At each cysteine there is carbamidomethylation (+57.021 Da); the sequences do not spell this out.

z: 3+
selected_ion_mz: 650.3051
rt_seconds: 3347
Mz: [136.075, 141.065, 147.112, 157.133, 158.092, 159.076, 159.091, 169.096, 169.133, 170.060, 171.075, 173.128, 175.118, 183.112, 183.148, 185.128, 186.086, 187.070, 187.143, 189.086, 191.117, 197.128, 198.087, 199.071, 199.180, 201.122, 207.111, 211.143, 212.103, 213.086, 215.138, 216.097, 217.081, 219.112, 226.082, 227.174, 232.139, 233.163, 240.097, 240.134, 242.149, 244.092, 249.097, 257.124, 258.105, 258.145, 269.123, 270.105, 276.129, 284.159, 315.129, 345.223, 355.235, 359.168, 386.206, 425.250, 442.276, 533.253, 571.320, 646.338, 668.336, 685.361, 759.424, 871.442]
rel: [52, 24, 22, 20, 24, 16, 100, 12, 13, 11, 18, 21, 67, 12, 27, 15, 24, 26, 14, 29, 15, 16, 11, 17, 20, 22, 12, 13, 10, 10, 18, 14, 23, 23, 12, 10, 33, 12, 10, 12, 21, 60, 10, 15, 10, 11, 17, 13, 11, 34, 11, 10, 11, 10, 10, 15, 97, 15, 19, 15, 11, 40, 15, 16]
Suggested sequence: ADGAFAISEDTWNEPIGR
Match confidence: uncertain
Alternative assignments: ADGAFAISEDTWNEPLGR (uncertain)
I/L variants: identical fragment masses.
Fragment matches, taking the likeliest candidate:
y1: 175.118
y2: 232.139
y3: 345.223
y4: 442.276
y5: 571.320
y6: 685.361
y7: 871.442
b2: 187.070
b3: 244.092
b4: 315.129
y1-NH3: 158.092
y4-NH3: 425.250
y6-NH3: 668.336
b3-H2O: 226.082
a2: 159.076
a3: 216.097
int AI-CO: 157.133
int IS-CO: 173.128
int IS-H2O: 183.112
int PI-CO: 183.148
int AI: 185.128
int SE-CO: 189.086
int AF-CO: 191.117
int SE-H2O: 199.071
int IS: 201.122
int PI: 211.143
int SE: 217.081
int AF: 219.112
imm W: 159.091

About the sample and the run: Peptides were produced with trypsin as the protease. The peptide ions were fragmented by HCD.